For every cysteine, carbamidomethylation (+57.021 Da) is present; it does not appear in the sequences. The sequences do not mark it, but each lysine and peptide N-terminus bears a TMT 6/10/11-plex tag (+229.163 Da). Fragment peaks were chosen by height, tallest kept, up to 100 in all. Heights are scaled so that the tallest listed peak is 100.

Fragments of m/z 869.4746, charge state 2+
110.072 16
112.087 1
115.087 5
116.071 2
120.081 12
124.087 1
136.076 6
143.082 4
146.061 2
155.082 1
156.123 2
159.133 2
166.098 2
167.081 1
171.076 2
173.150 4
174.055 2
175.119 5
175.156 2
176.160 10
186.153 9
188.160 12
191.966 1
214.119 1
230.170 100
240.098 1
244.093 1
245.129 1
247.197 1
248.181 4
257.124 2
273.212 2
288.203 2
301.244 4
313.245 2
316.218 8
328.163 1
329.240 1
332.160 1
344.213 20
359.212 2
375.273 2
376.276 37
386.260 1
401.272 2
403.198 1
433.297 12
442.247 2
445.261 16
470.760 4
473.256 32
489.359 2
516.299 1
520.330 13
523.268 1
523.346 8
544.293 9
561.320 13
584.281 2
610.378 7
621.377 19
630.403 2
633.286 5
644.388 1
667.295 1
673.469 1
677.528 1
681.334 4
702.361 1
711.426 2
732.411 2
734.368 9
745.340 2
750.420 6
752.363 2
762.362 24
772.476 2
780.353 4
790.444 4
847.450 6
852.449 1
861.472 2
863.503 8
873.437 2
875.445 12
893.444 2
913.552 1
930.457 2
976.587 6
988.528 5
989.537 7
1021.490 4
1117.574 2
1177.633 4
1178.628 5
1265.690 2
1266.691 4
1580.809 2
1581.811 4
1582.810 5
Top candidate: NEAW[+31.9898]ILETSGK
P(correct): 0.90
Also possible: none
Modifications: dioxidation on W4
Molecular formula: C71[13C]8H126N16[15N]2O25
Precursor mass error: -0.2 ppm
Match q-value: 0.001
Taxon: Mus musculus
Measured neutral mass: 1736.935 Da
Ion assignments:
| m/z | ion |
|---|---|
| 230.170 | tag ion |
| 316.218 | a1 |
| 344.213 | b1 |
| 376.276 | y1 |
| 403.198 | AW[+31.9898]I internal |
| 433.297 | y2 |
| 445.261 | a2 |
| 473.256 | b2 |
| 516.299 | a3 |
| 520.330 | y3 |
| 544.293 | b3 |
| 621.377 | y4 |
| 732.411 | y5-18 |
| 734.368 | a4 |
| 745.340 | b4-17 |
| 750.420 | y5 |
| 762.362 | b4 |
| 847.450 | a5 |
| 863.503 | y6 |
| 875.445 | b5 |
| 976.587 | y7 |
| 988.528 | b6 |
| 1117.574 | b7 |
| 1177.633 | y8-17 |
| 1178.628 | y8-17 M+1 |
| 1265.690 | y9 |

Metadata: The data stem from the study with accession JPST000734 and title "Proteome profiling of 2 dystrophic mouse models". Sample source (organism): Mus musculus. Conditions of this sample: strain: C57BL/6 background; material: tibialis anterior muscle; health: mixed: healthy and Duchenne muscular dystrophy models; time: 80 weeks of age; multiplexed genotypes: wild type, mdx, mdx52 (3 mice each); fraction: IEF fraction 48. Digestion of the proteins employed trypsin. The spectra come from Q Exactive, and fragmentation was by HCD.